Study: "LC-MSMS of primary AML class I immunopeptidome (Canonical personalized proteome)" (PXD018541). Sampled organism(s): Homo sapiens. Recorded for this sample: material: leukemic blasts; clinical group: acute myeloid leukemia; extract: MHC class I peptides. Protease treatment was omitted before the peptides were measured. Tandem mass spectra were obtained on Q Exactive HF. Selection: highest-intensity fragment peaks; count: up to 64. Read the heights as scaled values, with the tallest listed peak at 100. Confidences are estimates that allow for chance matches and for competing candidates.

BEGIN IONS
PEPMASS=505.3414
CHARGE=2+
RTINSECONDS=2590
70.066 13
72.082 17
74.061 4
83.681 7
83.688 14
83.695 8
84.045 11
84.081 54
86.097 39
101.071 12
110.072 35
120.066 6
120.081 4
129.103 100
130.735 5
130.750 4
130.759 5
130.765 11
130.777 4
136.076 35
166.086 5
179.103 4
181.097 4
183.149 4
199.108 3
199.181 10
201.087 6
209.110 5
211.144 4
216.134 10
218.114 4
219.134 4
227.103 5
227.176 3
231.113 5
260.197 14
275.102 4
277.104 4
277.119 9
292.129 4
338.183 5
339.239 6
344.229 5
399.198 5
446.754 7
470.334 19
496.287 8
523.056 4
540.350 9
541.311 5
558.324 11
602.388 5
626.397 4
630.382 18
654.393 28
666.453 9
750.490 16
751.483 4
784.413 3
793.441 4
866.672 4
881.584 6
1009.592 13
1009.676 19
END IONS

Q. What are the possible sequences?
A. KSKPVPLKL
Confidence: very strong

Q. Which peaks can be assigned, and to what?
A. 70.07 -> P immonium, 72.08 -> V immonium, 84.08 -> K-NH3 immonium, 86.10 -> L/I immonium, 199.11 -> b2-NH3, 216.13 -> b2, 260.20 -> y2, 339.24 -> int(PLK), 344.23 -> b3, 470.33 -> y4, 540.35 -> b5, 666.45 -> y6, 750.49 -> b7, 881.58 -> y8, 1009.68 -> parent